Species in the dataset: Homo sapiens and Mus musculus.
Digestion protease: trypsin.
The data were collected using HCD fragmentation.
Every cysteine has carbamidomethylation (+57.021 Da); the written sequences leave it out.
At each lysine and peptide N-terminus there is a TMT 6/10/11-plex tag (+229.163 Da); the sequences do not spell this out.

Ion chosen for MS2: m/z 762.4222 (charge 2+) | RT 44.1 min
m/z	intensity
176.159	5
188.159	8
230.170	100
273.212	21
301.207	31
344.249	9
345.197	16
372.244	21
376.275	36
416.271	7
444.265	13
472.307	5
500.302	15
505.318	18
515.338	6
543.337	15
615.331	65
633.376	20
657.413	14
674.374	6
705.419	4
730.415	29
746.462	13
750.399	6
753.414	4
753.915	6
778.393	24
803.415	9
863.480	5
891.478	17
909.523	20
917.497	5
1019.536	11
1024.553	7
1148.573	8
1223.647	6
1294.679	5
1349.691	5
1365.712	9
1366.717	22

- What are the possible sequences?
  AAQDYLQEK (90%)

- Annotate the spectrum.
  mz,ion
230.170,tag ion
273.212,a1
301.207,b1
344.249,a2
372.244,b2
376.275,y1
472.307,a3
500.302,b3
505.318,y2
615.331,b4
633.376,y3
746.462,y4
750.399,a5
753.414,parent-H2O^2
753.915,parent-NH3^2
778.393,b5
863.480,a6
891.478,b6
909.523,y5
1019.536,b7
1024.553,y6
1148.573,b8
1223.647,y8